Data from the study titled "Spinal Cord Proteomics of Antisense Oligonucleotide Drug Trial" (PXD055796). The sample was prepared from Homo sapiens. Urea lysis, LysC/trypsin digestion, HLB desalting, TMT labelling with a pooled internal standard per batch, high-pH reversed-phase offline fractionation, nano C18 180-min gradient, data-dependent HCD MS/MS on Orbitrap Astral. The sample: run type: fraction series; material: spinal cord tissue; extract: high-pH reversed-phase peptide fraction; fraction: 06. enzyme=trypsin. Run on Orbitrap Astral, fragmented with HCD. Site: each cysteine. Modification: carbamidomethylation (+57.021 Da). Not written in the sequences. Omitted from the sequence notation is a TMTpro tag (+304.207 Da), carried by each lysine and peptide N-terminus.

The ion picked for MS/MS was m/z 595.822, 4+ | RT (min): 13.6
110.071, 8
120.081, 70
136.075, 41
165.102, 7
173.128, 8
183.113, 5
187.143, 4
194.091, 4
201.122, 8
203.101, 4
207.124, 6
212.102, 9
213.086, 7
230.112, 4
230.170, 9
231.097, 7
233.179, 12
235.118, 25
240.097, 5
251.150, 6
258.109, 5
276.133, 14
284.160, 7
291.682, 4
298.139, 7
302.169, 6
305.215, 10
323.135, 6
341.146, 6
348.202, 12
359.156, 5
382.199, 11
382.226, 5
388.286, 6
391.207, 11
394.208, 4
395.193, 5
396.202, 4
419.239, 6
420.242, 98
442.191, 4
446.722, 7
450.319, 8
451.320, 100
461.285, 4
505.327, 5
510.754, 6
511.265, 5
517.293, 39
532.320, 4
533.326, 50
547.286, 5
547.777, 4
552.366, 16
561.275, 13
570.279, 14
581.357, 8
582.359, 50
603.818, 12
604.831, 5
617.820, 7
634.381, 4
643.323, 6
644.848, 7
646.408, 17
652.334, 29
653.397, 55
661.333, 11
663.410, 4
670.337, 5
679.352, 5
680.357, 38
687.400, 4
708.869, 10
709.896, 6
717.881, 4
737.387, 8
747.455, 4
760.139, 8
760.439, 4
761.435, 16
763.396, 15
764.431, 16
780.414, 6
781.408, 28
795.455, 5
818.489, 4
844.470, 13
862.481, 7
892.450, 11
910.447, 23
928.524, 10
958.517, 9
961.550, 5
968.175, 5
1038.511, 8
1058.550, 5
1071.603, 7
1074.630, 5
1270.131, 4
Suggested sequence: DPYTEQTISLFQAMK
Assignment confidence: 99%
Alternative assignments: -
PTMs: only the fixed ones; Formula: C95[13C]14H172N20[15N]4O32S; Monoisotopic mass: 2379.2641 Da; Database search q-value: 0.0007; Source protein: Plectin (PLEC, Q15149); Measured neutral mass: 2379.259 Da
Fragment annotation:
| m/z | ion |
|---|---|
| 120.08 | imm(F) |
| 136.08 | imm(Y) |
| 173.13 | internal-IS-CO |
| 183.11 | internal-IS-H2O |
| 201.12 | internal-IS |
| 203.10 | internal-TE-CO |
| 212.10 | internal-QT-H2O |
| 213.09 | internal-TE-H2O |
| 230.11 | internal-QT |
| 231.10 | internal-TE |
| 240.10 | internal-EQ-H2O |
| 258.11 | internal-EQ |
| 276.13 | internal-FQ |
| 284.16 | internal-TIS-H2O |
| 291.68 | y2++ |
| 302.17 | internal-TIS |
| 305.22 | tag ion |
| 341.15 | internal-TEQ-H2O |
| 359.16 | internal-TEQ |
| 420.24 | b1 |
| 451.32 | y1 |
| 517.29 | b2 |
| 582.36 | y2 |
| 653.40 | y3 |
| 680.36 | b3 |
| 763.40 | b4-H2O |
| 764.43 | y4-NH3 |
| 781.41 | b4 |
| 910.45 | b5 |
| 928.52 | y5 |
| 1038.51 | b6 |
Probably mixed in: DLLDTVLPHLYNETK, charge 4, m/z 595.59; its peaks: b2 533.33, y2 552.37, b3 646.41, b4 761.44, y4 795.46, b5 862.48, y5 958.52, b6 961.55, y6 1071.60, b7 1074.63